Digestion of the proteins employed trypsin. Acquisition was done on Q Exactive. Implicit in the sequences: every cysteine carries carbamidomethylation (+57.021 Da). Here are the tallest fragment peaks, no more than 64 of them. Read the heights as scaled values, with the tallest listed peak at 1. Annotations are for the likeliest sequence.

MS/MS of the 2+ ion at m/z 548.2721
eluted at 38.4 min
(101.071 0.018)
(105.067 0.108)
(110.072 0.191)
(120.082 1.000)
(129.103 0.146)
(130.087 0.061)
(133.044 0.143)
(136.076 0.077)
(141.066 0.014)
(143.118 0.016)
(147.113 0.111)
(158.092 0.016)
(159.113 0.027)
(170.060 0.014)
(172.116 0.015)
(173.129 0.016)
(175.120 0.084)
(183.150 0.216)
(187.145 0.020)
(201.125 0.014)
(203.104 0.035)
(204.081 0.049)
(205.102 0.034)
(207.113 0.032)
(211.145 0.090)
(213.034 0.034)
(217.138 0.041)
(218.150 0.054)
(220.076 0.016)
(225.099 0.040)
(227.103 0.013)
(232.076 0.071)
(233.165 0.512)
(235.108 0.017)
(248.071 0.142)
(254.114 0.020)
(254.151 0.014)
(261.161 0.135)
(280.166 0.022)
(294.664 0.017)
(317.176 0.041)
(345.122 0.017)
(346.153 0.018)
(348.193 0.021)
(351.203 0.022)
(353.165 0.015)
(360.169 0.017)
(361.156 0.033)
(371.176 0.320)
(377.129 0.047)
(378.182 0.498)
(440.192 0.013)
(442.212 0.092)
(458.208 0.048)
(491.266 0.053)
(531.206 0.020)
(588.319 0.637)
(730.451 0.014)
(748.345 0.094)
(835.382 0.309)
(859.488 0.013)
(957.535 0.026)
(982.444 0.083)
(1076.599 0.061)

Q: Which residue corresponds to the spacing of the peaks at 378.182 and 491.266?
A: The residue mass of leucine or isoleucine (L/I) is 113.084, which matches the gap of 113.084.

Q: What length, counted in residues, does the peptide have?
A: Residues: 9.

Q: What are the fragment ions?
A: F immonium (120.082), y1-H2O (129.103), y1-NH3 (130.087), C(cam) immonium (133.044), y1 (147.113), internal PI-CO (183.150), y2-NH3 (201.125), internal CA-CO (204.081), internal FS-CO (207.113), internal PI (211.145), y2 (218.150), internal SC-CO (220.076), internal CA (232.076), a2 (233.165), internal FS (235.108), internal SC (248.071), b2 (261.161), y5++ (294.664), internal SCP (345.122), b3 (348.193), y3-H2O (360.169), y3-NH3 (361.156), internal CPI (371.176), y3 (378.182), internal PICA (442.212), internal SCPI (458.208), y4 (491.266), internal CPIC (531.206), y5 (588.319), y6 (748.345), y7 (835.382), y8 (982.444)

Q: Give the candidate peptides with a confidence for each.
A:
#1 IFSCPICAK, very high, 99%

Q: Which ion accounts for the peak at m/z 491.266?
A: m/z 491.266 is labelled y4, which refers to the last 4 residues (ICAK), charge 1+.

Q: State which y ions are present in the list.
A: y1, y2, y3, y4, y5, y6, y7 and y8.